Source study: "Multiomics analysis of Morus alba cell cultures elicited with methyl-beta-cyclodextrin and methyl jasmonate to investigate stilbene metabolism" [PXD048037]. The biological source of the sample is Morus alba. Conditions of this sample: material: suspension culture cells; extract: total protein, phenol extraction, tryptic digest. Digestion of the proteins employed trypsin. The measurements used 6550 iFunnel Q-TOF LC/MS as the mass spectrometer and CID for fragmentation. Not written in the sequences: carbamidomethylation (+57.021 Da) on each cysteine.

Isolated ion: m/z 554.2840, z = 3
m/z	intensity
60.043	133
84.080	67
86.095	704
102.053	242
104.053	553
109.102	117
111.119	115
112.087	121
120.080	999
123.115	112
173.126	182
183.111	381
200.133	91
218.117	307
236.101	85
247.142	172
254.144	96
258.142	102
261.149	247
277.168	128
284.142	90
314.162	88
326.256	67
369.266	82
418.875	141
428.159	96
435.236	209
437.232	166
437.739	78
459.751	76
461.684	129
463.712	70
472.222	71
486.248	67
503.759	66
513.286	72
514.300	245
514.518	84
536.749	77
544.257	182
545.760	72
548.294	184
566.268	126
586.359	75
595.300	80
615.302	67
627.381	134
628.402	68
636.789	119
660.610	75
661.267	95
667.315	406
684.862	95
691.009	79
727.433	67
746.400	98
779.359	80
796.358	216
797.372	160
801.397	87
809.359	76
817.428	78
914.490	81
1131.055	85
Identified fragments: 120.080 Imm-F; 86.095 Imm-L/I; 104.053 Imm-M; 667.315 y5; 183.111 b2-H2O; 218.117 y3++; 102.053 Imm-E; 796.358 y6; 435.236 y3; 173.126 a2; 60.043 Imm-S; 566.268 y4; 112.087 Imm-R-NH3; 258.142 int SAV; 254.144 b3-H2O; 536.749 y8-H2O++; 545.760 y8++; 472.222 y7++; 463.712 y7-NH3++
Peptide candidates:
1. ISAVSIFFETMPYR [0.90]
Mods: none; Monoisotopic mass: 1659.8331 Da; Mass error: -1.7 ppm; Bond coverage: 6 of 13; From protein: Serine hydroxymethyltransferase (L484_025550, W9RZN3); Order not shown by the fragments: I1-I6, P12-R14